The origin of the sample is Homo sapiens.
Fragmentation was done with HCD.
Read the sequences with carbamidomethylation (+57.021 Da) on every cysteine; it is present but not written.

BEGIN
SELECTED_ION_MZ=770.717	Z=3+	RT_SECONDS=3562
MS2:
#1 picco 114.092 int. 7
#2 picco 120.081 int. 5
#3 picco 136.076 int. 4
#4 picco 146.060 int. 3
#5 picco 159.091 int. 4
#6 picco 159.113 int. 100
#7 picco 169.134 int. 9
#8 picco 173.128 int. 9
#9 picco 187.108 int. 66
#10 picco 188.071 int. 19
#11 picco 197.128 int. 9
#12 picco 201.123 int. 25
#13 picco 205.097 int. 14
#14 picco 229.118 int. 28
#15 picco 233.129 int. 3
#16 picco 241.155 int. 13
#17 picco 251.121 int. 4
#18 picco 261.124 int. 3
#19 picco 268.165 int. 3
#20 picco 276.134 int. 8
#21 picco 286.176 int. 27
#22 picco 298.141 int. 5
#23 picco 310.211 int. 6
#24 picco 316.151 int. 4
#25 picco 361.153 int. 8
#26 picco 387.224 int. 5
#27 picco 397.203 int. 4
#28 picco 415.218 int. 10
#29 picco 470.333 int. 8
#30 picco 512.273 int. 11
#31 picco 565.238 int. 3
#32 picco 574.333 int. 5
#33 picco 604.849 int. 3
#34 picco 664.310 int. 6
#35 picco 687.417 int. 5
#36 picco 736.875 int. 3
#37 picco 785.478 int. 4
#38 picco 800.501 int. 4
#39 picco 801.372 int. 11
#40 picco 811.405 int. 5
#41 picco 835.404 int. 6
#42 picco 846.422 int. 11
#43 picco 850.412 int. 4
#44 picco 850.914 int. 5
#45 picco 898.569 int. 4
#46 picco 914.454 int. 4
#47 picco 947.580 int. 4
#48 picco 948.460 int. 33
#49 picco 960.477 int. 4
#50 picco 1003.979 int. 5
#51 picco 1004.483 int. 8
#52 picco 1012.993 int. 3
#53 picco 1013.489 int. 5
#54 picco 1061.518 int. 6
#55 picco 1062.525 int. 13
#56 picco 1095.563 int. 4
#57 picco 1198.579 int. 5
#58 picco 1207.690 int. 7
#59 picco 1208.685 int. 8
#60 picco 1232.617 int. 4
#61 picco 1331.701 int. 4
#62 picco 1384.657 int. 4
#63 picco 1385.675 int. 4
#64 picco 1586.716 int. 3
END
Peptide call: SVVEPVLSDWHFLHVGTMAW
Posterior probability: 99%
PTMs: none | Elemental formula: C109H156N26O28S | Calculated mass: 2309.1303 Da | Matched intensity: 76% | Cleavages seen: 15 of 19 | Source protein: tRNA wybutosine-synthesizing protein 4 (LCMT2, O60294) | Residues: 502-521 | Measured neutral mass: 2309.129 Da | Stretches of unproven order: S1-V2, S8-D9, G16-M18
Annotated peaks: 159.113 -> a2, 187.108 -> b2, 948.460 -> y16++, 229.118 -> int(VE), 286.176 -> b3, 201.123 -> int(LS), 205.097 -> y1, 1062.525 -> y18++, 801.372 -> y7, 512.273 -> b5, 415.218 -> b4, 197.128 -> int(PV), 173.128 -> int(LS-CO), 169.134 -> int(PV-CO), 361.153 -> int(GTMA), 1004.483 -> y17-H2O++ iso1, 276.134 -> y2, 1061.518 -> y9, 310.211 -> int(PVL), 664.310 -> y6, 298.141 -> int(LSD-H2O), 387.224 -> a4, 850.914 -> y14++ iso1, 1198.579 -> y10, 1003.979 -> y17-H2O++, 1013.489 -> y17++ iso1, 120.081 -> imm. F, 159.091 -> imm. W, 914.454 -> y8, 850.412 -> y14++, 316.151 -> int(LSD), 1384.657 -> y11, 397.203 -> b4-H2O, 1586.716 -> y13, 268.165 -> b3-H2O, 565.238 -> y5, 1012.993 -> y17++